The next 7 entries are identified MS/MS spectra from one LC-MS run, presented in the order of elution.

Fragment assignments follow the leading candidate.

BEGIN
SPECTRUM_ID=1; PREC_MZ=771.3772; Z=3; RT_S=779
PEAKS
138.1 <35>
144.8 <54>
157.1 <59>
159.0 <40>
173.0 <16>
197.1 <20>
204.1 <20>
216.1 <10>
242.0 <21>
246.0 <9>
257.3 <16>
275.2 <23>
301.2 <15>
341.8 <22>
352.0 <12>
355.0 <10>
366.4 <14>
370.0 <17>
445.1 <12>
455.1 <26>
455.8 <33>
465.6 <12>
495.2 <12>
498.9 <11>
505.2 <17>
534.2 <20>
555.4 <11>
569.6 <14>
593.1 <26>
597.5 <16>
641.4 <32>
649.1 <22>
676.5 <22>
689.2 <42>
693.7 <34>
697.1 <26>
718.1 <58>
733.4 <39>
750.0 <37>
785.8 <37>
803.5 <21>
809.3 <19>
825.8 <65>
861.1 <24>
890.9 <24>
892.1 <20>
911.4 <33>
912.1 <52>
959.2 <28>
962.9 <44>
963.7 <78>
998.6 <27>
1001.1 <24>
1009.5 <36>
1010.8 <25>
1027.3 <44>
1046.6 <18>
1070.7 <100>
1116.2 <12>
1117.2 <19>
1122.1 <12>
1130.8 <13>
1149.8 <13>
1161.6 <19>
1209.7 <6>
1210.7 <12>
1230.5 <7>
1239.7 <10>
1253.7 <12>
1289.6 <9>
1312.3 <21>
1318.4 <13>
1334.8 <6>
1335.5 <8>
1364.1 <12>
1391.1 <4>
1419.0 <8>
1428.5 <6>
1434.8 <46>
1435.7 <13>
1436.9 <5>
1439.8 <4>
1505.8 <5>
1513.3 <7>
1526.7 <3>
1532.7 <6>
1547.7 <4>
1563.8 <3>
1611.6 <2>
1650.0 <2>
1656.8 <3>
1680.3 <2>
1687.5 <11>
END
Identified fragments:
y2: 275.2
y2++: 138.1
y8: 912.1
y9: 1009.5
y9++: 505.2
y11: 1209.7
y13: 1434.8
y13++: 718.1
y15++: 825.8
y17++: 911.4
y18++: 962.9
y19++: 998.6
y20++: 1027.3
y21++: 1070.7
b2: 173.0
b4++: 159.0
b9: 750.0
b3-H2O: 242.0
b5-H2O: 370.0
a2: 144.8
y16++ or b10-NH3: 861.1
y13 13C: 1435.7
Ranking:
1. ATSGACTASQPQEAPPKPAEDKK: 99%

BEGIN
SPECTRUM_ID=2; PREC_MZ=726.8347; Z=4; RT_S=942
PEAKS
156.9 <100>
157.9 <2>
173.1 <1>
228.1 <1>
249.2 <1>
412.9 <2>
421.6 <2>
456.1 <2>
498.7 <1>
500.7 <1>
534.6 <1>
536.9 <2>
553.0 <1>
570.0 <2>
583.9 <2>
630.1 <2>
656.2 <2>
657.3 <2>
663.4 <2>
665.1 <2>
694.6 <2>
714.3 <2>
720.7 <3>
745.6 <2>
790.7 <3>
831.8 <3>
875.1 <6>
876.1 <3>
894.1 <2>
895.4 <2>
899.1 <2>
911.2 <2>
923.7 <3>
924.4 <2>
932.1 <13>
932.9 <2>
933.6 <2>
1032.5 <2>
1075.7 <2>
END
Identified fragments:
y17++: 831.8
y18++: 875.1
y18+++: 583.9
y19++: 932.1
Ranking:
1. QHSSESVSSINSATSHSSIGSGNDADSKK: 90%

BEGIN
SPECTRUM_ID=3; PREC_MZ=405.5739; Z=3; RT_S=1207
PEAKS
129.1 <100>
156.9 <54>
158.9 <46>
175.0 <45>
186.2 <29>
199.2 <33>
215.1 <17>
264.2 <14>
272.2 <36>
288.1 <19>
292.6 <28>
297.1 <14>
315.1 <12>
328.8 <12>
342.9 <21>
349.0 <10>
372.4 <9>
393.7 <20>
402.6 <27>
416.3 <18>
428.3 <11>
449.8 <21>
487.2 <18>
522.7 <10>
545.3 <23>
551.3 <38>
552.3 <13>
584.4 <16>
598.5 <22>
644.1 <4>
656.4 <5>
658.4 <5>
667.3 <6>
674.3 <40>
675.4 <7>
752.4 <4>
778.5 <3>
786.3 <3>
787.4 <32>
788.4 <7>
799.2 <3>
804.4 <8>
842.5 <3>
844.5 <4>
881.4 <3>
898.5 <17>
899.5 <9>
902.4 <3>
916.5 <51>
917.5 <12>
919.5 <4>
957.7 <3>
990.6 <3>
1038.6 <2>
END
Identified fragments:
y1: 175.0
y2: 288.1
y3: 416.3
y4: 545.3
y5: 674.3
y6: 787.4
y7: 916.5
y8++: 522.7
y8+++: 349.0
y9++: 551.3
b4: 428.3
b4++: 215.1
b7: 799.2
y5-H2O: 656.4
y5-H2O++: 328.8
y7-H2O++: 449.8
y5 13C: 675.4
y6 13C: 788.4
y7 13C: 917.5
Ranking:
1. LGKEIEEKLR: 99%

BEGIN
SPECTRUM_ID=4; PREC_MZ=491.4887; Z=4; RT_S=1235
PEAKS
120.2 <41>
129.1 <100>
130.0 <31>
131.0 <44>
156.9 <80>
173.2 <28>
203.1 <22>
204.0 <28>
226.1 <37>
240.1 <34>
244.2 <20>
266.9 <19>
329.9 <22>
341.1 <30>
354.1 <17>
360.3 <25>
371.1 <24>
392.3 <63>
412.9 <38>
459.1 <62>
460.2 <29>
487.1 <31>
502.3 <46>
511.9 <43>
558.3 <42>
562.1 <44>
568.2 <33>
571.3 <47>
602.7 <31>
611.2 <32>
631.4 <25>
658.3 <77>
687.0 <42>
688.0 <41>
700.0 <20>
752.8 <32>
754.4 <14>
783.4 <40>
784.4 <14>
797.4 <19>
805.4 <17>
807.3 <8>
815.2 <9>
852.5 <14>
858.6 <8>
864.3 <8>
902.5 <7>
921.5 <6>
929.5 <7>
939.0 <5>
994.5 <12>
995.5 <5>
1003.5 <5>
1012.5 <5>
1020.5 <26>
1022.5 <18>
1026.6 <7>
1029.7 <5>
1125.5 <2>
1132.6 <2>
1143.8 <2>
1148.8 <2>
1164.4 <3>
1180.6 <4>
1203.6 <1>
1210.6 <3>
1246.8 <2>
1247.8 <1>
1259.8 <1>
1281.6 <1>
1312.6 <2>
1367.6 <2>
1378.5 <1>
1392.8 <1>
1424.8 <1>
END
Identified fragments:
y2: 204.0
y3: 341.1
y5: 571.3
y6: 658.3
y6++: 329.9
y7: 805.4
y10: 1020.5
y14++: 752.8
b4: 459.1
b7: 815.2
y10-NH3: 1003.5
b2-NH3: 240.1
b3-NH3: 371.1
b7-H2O: 797.4
a3: 360.3
y1-H2O or b2++: 129.1
p-H2O++++: 487.1
immonium F: 120.2
Ranking:
1. QQMALQDKGSAFSTEHGK: 99%

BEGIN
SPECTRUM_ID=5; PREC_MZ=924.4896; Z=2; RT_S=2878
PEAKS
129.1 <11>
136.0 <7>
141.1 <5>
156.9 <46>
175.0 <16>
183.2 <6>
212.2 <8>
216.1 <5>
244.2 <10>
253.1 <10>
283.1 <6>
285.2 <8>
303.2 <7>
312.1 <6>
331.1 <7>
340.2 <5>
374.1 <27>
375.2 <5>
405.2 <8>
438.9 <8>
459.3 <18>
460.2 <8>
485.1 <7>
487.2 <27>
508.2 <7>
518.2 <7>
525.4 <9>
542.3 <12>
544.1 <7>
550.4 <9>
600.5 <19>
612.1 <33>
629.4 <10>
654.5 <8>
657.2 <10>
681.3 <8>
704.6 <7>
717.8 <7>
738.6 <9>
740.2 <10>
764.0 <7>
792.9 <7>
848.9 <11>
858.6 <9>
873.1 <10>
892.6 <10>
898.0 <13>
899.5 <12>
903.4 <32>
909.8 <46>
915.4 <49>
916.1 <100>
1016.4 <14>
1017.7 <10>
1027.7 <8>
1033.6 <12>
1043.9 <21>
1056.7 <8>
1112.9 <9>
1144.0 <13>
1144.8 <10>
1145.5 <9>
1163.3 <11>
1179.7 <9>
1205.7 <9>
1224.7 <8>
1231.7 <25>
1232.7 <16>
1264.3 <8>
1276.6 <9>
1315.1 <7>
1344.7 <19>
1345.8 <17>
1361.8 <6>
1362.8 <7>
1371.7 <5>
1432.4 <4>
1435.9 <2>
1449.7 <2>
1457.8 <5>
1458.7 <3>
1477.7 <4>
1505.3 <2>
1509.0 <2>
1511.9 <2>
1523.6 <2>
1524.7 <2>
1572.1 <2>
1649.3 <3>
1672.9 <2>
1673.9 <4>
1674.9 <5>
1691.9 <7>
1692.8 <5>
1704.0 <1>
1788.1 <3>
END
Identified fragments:
y2: 331.1
y4: 542.3
y5: 629.4
y8: 1033.6
y11: 1361.8
y11++: 681.3
b3: 303.2
b4: 374.1
b5: 487.2
b6: 600.5
y7-NH3: 903.4
y8-NH3: 1016.4
y10-NH3: 1231.7
y11-NH3: 1344.7
y12-NH3: 1457.8
b3-H2O: 285.2
a5: 459.3
b2-H2O or y1-H2O: 156.9
b2 or y1: 175.0
p-H2O++: 915.4
immonium Y: 136.0
b4 13C: 375.2
y10-NH3 13C: 1232.7
y11-NH3 13C: 1345.8
y12-NH3 13C: 1458.7
Ranking:
1. SSQALLSQLYQSPNRR: 99%

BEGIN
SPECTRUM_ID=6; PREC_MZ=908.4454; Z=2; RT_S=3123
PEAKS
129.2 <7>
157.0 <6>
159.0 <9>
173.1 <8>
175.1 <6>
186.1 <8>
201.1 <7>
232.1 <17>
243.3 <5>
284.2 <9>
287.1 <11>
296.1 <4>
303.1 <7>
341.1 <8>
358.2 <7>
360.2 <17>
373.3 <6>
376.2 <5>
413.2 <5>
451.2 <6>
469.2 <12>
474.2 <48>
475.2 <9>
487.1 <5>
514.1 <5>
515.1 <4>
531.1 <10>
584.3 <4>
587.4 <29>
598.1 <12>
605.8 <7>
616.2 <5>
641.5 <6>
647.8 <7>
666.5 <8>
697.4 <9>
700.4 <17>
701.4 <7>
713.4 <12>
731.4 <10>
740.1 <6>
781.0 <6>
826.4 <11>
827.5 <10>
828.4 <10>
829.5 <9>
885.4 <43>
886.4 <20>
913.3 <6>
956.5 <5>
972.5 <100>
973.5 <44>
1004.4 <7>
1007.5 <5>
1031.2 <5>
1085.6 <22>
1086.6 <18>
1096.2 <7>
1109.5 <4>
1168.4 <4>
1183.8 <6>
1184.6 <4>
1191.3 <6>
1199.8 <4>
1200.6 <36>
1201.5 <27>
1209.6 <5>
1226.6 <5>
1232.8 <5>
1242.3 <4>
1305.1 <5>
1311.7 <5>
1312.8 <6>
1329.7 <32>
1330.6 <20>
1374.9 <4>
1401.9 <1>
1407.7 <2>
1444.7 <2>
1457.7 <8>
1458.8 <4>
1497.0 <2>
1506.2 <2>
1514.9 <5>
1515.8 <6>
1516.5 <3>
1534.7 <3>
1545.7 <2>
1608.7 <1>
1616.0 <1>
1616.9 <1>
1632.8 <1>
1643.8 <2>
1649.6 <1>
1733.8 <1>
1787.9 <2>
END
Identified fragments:
y1: 175.1
y2: 232.1
y3: 303.1
y4: 360.2
y5: 474.2
y6: 587.4
y7: 700.4
y8: 828.4
y9: 885.4
y10: 972.5
y11: 1085.6
y12: 1200.6
y13: 1329.7
y14: 1457.7
y15: 1514.9
b2: 201.1
b6: 616.2
b7: 731.4
y13-H2O: 1311.7
b3-H2O: 284.2
b4-H2O: 341.1
b5-H2O: 469.2
b6-H2O: 598.1
b7-H2O: 713.4
b8-H2O: 826.4
b9-H2O: 913.3
a2: 173.1
y5 13C: 475.2
y7 13C: 701.4
y9 13C: 886.4
y10 13C: 973.5
y11 13C: 1086.6
y12 13C: 1201.5
y13 13C: 1330.6
y14 13C: 1458.8
y15 13C: 1515.8
Ranking:
1. EATGQEDISGQLINGAGR: 99%

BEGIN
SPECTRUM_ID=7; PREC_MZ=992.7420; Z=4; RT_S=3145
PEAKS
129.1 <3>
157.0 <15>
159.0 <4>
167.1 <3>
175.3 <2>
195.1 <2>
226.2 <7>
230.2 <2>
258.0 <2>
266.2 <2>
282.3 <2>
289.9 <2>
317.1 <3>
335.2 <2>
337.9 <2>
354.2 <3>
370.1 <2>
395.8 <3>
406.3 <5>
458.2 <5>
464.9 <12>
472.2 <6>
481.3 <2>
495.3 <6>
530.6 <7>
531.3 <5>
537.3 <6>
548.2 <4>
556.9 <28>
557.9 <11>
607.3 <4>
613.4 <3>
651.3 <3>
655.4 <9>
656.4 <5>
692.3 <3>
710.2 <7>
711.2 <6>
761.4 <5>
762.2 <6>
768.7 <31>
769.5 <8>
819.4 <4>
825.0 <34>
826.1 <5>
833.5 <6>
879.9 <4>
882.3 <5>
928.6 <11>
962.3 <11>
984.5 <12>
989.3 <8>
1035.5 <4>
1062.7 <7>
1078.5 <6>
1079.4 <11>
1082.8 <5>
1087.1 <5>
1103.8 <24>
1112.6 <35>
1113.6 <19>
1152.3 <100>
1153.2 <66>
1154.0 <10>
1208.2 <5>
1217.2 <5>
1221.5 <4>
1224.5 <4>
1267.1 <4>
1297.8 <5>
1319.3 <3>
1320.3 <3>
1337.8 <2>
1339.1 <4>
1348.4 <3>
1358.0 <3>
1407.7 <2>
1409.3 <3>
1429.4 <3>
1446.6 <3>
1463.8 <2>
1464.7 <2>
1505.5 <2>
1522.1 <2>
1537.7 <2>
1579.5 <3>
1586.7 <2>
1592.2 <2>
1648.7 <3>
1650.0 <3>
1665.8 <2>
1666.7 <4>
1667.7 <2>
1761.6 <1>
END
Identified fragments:
y3: 458.2
y8: 928.6
y8++: 464.9
y10: 1112.6
y10++: 556.9
y11++: 613.4
y16++: 825.0
y22++: 1103.8
y23++: 1152.3
y23+++: 768.7
y28++: 1409.3
b16: 1537.7
b17: 1665.8
b17++: 833.5
y1-H2O: 157.0
y5-H2O: 655.4
immonium W: 159.0
y10 13C: 1113.6
Ranking:
1. DSPKGPQPSSGINGNTQPPSTSGQPPASAIPSPSASKPWR: 90%

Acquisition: The sample was obtained from Mus musculus. The study seeks binding partners of the synaptic protein CTNND2 (delta-catenin) in developing synapses. Synaptic membrane fractions from postnatal day 15 mouse brains were immunoprecipitated with an anti-CTNND2 antibody or control rabbit IgG, and the bound proteins were identified by LC-MS/MS. Recorded for this sample: strain: Swiss; material: brain synaptic membrane fraction; time: postnatal day 15. Enzymatic digestion was performed using trypsin. Fragmentation: HCD; instrument: Orbitrap Fusion. Fragment m/z values are accurate only to about 0.5.